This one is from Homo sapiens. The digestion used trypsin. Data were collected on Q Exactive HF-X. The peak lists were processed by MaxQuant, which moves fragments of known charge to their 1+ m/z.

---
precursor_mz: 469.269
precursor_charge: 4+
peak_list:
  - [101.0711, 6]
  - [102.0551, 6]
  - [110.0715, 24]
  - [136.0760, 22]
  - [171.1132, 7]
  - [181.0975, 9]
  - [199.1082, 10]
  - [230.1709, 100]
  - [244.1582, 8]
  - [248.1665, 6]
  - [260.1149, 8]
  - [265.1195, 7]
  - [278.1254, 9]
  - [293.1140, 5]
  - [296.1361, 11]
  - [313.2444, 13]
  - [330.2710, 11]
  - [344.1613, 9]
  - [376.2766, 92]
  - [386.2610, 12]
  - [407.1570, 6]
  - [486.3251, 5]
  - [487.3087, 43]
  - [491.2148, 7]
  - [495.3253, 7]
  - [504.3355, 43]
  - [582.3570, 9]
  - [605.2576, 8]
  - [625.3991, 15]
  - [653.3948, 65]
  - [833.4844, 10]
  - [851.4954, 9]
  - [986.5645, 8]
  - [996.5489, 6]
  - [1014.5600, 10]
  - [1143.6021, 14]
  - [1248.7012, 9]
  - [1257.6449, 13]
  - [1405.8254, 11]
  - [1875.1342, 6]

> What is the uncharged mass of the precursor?
Applying (m/z − 1.00728) × 4 yields 1873.047 Da.

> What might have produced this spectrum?
1. ASHK[TMT6plex]PTYENLQK[TMT6plex]	99%

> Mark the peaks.
- 101.0711: imm. Q
- 102.0551: imm. E
- 110.0715: imm. H
- 136.0760: imm. Y
- 171.1132: internal-PT-CO
- 181.0975: internal-PT-H2O
- 199.1082: internal-PT
- 230.1709: cleaved tag
- 244.1582: y2-NH3++
- 265.1195: internal-TY
- 278.1254: b3-H2O
- 293.1140: internal-YE
- 296.1361: b3
- 376.2766: y1
- 407.1570: internal-YEN
- 486.3251: y2-H2O
- 487.3087: y2-NH3
- 491.2148: internal-PTYE
- 495.3253: internal-HK[TMT6plex]
- 504.3355: y2
- 582.3570: internal-SHK[TMT6plex]
- 605.2576: internal-PTYEN
- 625.3991: a4
- 653.3948: b4
- 833.4844: b6-H2O
- 851.4954: b6
- 986.5645: a7
- 996.5489: b7-H2O
- 1014.5600: b7
- 1143.6021: b8
- 1257.6449: b9

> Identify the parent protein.
ADP-ribose glycohydrolase OARD1 (OARD1, Q9Y530), residues 87 to 98.